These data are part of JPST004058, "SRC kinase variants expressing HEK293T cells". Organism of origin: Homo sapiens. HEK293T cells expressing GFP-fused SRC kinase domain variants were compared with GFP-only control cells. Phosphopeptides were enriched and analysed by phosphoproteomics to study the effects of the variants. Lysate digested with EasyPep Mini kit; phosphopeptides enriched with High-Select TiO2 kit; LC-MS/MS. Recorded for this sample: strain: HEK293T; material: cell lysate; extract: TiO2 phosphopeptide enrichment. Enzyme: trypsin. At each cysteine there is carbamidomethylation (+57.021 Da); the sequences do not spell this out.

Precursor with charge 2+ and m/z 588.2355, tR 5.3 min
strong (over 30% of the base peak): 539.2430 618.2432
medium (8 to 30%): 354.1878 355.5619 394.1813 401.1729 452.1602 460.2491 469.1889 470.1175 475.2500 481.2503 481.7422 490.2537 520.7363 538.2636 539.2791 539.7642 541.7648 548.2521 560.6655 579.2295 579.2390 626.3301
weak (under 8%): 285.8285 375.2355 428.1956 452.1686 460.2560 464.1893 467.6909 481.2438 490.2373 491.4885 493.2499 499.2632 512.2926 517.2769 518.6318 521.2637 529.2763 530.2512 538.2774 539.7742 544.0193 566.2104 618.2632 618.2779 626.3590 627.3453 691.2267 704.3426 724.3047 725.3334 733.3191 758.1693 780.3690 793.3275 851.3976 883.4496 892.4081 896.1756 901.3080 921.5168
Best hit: AVS(+79.97)GGS(+79.97)PERR (0.60); something unlisted (0.40)
Neutral mass: 1174.456 Da
Annotated peaks: y3 +ERR = 460.26, y5 +S(+79.97)P = 724.30, b5 = 452.16, y5-H3PO4 = 626.33, parent-H3PO4++ = 539.24, parent-H2O++ = 579.23